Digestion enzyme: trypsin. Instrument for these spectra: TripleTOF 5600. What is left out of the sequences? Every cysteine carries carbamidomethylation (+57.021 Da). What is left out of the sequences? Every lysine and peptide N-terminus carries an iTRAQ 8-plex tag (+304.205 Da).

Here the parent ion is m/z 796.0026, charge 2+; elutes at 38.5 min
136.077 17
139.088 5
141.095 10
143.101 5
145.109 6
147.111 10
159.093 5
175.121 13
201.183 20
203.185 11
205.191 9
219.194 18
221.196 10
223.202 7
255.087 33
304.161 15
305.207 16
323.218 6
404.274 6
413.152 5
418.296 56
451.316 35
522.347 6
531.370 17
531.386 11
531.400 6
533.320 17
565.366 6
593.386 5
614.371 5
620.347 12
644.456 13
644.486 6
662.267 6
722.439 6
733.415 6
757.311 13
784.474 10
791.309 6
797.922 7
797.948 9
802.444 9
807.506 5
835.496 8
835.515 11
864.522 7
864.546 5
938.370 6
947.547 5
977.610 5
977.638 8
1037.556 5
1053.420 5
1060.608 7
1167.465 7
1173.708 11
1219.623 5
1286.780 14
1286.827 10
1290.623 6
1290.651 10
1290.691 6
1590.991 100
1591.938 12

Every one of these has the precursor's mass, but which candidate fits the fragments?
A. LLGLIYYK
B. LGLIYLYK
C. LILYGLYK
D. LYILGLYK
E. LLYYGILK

The answer is C, LILYGLYK.

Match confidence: 0.98
Annotated peaks:
mz,ion
1590.991,p
418.296,b1
451.316,y1
136.077,immonium Y
644.456,b3
531.386,b2
1173.708,y7
784.474,y4
977.638,b6
864.546,b5
947.547,y5
614.371,y2